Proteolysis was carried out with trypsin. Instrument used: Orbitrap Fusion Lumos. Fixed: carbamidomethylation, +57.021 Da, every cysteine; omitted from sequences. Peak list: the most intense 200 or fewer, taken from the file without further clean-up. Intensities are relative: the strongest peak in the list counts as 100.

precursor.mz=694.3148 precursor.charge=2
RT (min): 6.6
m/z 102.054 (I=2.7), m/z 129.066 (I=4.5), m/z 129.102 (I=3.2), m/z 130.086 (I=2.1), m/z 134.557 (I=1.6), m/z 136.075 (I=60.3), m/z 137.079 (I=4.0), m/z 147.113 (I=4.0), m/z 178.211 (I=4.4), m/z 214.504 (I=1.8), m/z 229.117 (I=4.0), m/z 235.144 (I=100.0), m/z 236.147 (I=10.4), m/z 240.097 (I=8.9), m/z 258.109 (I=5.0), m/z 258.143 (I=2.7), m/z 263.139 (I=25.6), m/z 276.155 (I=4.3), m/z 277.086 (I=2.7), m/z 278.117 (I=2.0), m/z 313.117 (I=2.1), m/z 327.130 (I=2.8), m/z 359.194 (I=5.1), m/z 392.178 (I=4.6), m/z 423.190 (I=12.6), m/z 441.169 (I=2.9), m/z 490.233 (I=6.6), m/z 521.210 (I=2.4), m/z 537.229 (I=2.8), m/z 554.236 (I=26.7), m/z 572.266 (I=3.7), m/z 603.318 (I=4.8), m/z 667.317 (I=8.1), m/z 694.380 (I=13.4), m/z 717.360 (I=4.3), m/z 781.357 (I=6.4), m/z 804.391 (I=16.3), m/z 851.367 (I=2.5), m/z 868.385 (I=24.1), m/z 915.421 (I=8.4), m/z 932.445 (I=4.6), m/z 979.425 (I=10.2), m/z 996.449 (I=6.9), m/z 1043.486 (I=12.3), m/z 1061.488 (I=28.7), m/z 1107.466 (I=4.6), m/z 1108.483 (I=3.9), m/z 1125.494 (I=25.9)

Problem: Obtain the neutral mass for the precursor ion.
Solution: By the relation M = (m/z − 1.00728) × 2, M is 1386.615 Da.

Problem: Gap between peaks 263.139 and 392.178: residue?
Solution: gap=129.039; residue=glutamate (E); residue mass=129.043

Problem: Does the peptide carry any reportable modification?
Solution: Yes, the peptide carries oxidation on M9.

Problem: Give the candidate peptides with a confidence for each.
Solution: YVEQSNLMM[Oxidation]EK (fairly high, 95%)

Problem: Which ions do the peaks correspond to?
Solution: 235.14: a2 | 136.08: immonium Y | 1061.49: y9-CH4SO | 554.24: y4 | 1125.49: y9 | 263.14: b2 | 868.39: y7 | 804.39: y7-CH4SO | 423.19: y3 | 236.15: a2 iso1 | 979.43: y8-NH3 | 240.10: int EQ-H2O | 667.32: y5 | 996.45: y8 | 490.23: y4-CH4SO | 781.36: y6 | 359.19: y3-CH4SO | 258.11: int EQ | 603.32: y5-CH4SO | 932.45: y8-CH4SO | 392.18: b3 | 276.16: y2 | 717.36: y6-CH4SO | 147.11: y1 | 229.12: int VE | 137.08: immonium Y iso1 | 129.10: y1-H2O | 102.05: immonium E | 258.14: y2-H2O | 277.09: int M[Oxidation]E | 851.37: y7-NH3 | 521.21: int LMM[Oxidation]E | 130.09: y1-NH3

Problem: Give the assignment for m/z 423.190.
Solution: At m/z 423.190: y3, corresponding to the last 3 residues (MEK), charge 1+.

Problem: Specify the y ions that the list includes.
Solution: y1, y2, y3, y4, y5, y6, y7, y8 and y9.

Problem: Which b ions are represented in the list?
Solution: b2 and b3.